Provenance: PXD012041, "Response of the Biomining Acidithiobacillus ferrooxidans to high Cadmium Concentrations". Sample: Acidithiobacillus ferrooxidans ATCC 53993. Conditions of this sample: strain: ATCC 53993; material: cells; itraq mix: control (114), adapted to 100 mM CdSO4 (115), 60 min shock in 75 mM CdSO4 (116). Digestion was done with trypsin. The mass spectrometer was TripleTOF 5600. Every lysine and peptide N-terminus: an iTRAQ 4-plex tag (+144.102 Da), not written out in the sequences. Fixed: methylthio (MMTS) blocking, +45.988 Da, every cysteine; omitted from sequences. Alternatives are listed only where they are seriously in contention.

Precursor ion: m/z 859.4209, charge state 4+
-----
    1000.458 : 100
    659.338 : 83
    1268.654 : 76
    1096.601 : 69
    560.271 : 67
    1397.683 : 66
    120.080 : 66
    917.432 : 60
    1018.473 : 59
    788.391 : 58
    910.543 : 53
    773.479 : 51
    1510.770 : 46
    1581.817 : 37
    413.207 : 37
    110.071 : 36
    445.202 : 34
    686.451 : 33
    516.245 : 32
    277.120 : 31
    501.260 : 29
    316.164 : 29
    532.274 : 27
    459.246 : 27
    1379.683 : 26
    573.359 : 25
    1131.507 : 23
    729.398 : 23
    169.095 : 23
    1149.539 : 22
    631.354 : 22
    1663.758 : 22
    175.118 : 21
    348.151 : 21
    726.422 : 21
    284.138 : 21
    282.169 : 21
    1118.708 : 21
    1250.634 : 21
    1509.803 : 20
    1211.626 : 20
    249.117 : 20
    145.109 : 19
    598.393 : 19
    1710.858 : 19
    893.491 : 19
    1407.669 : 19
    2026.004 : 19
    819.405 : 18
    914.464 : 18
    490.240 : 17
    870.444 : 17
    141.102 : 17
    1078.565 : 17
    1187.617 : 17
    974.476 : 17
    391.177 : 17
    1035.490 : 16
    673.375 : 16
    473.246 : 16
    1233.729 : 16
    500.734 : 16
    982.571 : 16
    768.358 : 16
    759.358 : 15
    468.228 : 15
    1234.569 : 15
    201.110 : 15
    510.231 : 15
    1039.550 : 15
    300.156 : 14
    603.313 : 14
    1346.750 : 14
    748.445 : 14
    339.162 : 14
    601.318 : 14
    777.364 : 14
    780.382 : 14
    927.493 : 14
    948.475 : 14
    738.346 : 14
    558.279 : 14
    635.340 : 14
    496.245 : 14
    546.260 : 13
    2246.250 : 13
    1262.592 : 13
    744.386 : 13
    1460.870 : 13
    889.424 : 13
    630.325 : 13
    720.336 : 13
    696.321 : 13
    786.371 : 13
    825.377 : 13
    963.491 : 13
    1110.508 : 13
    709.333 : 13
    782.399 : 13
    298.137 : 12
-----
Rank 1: HMFVEETMLFPAFEALEGDGEHSLTALLR (confidence 99%)
Error: -7.7 ppm
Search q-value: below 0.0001
Neutral mass: 3433.654 Da
Order not shown by the fragments: M8-L9, P11-F13, G20-E21, T25-L28
Peak identities:
b7-H2O 1000.458
b4 659.338
y12 1268.654
y10 1096.601
b3 560.271
y13 1397.683
immonium F 120.080
b6 917.432
b7 1018.473
b5 788.391
y8 910.543
y7 773.479
y14 1510.770
y15 1581.817
b2 413.207
immonium H 110.071
internal-PAFE 445.202
y6 686.451
internal-PAFEA 516.245
internal-FPA 316.164
a3 532.274
y13-H2O 1379.683
y5 573.359
b8-H2O 1131.507
internal-PA 169.095
y1 175.118
internal-AFE 348.151
b1 282.169
y12-H2O 1250.634
y11 1211.626
intact tag 145.109
y16 1710.858
y19 2026.004
internal-PA-CO 141.102
b7-H2O^2 500.734
b12-H2O^2 780.382
b9 1262.592
a6 889.424
b10-H2O^2 696.321
y15-H2O^2 782.399